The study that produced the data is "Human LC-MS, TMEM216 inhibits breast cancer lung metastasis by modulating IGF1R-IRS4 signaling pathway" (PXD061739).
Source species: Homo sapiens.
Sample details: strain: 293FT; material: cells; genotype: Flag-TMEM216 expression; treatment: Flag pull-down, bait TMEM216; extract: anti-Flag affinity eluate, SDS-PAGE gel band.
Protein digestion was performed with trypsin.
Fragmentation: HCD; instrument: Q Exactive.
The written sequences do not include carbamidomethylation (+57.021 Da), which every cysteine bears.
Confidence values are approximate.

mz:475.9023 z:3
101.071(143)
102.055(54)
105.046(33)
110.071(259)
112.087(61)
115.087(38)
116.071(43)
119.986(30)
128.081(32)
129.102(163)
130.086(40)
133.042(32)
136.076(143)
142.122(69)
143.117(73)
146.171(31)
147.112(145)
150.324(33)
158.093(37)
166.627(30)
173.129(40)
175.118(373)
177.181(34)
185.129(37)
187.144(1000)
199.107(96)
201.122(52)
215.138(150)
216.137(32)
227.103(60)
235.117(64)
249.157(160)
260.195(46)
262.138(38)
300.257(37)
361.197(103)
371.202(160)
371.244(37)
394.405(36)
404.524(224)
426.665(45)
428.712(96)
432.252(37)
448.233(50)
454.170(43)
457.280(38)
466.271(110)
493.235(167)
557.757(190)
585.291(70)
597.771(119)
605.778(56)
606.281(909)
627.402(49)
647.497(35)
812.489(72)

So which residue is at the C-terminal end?
That is arginine (R).

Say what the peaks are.
175.118: y1; 448.233: y3; 585.291: y4; 371.202: y5++; 428.712: y6++; 493.235: y7++; 557.757: y8++; 606.281: y9++; 404.524: y9+++; 215.138: b2; 158.093: y1-NH3; 597.771: y9-NH3++; 187.144: a2; 199.107: internal PE-CO; 227.103: internal PE; 102.055: immonium E; 110.071: immonium H; 112.087: immonium R-NH3; 133.042: immonium C(cam)

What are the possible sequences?
  TIPEEDRHCIR - near certain